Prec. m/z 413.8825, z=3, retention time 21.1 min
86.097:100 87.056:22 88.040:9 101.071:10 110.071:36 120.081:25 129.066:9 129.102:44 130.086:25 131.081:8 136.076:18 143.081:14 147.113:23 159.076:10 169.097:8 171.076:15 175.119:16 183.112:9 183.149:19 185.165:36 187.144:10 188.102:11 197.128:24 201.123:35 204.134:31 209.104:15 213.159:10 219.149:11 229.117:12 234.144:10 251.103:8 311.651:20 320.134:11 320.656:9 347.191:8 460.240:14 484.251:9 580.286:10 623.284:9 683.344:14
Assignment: NTLDLAQHAEK, 90%
Monoisotopic mass: 1238.6255 Da; Precursor mass error: +0.1 ppm; Bond coverage: 4 of 10; From protein: Luciferase oxidoreductase, group 1 family protein (BG04_5101, A0A0B6AQ04); Protein positions: 30-40; Observed mass: 1238.626 Da; Residues whose order the peaks leave open: N1-L5, A6-Q7, A9-E10
Marked peaks: imm L/I (86.097), a1 (87.056), imm D (88.040), imm Q (101.071), imm H (110.071), y1-H2O (129.102), y1-NH3 (130.086), y1 (147.113), a2 (188.102), y3 (347.191), y4 (484.251), y6 (683.344)

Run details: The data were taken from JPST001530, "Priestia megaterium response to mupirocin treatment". Biological source: Priestia megaterium NBRC 15308 = ATCC 14581. Protease: trypsin. Mass spectrometer used: Q Exactive.